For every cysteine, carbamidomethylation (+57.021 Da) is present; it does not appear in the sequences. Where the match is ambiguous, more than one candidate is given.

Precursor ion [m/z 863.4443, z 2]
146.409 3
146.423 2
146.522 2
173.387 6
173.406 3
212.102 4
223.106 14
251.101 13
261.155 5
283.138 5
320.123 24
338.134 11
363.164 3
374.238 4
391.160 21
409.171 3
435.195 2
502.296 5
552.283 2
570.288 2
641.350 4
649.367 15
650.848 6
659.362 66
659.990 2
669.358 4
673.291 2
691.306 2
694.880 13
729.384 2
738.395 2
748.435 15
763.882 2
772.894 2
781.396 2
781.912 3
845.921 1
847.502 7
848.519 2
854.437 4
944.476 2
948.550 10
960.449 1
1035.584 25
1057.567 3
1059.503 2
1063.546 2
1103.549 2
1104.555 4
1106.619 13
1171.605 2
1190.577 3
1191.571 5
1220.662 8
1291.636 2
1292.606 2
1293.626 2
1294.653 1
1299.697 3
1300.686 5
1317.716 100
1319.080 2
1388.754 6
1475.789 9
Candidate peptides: {"SYSAPNASTVVFQLNK": "99%"}
Elemental formula: C77H120N20O25
Theoretical neutral mass: 1724.8733 Da
Error: +0.4 ppm
Bonds covered: 13 of 15
Protein: Periplasmic oligopeptide-binding protein (oppA, A0A0D8FXN5)
Protein's organism: Ferrimicrobium acidiphilum
Annotated peaks: {"y(12)": 1317.716, "y(12)++": 659.362, "y(9)": 1035.584, "b(3)-H2O": 320.123, "b(4)-H2O": 391.160, "y(6)": 748.435, "y(5)": 649.367, "a(2)": 223.106, "y(10)": 1106.619, "y(13)++": 694.880, "b(2)": 251.101, "b(3)": 338.134, "y(8)": 948.550, "y(14)": 1475.789, "y(11)": 1220.662, "y(7)": 847.502, "y(12)-NH3++": 650.848, "y(13)": 1388.754, "y(4)": 502.296, "y(12)-NH3": 1300.686, "internal-APN": 283.138, "y(2)": 261.155, "parent-H2O++": 854.437, "y(3)": 374.238, "internal-PN": 212.102, "y(12)-H2O": 1299.697, "b(4)": 409.171, "internal-PNASTV": 570.288, "y(14)++": 738.395, "b(7)": 691.306, "b(11)-H2O": 1059.503, "b(7)-H2O": 673.291, "y(14)-H2O++": 729.384, "b(10)-H2O": 960.449}

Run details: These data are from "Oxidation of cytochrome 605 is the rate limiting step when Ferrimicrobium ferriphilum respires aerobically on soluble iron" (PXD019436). The sample under study is from Ferrimicrobium acidiphilum DSM 19497. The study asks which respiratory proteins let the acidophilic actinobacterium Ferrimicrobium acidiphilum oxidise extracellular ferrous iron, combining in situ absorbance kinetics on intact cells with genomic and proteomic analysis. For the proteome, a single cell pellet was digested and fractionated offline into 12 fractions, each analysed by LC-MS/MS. The sample: run type: fraction series; strain: DSM 19497; material: cells; fraction: basic reverse phase fraction 11. The digesting enzyme was trypsin. Mass spectrometer Orbitrap Fusion, fragmentation HCD.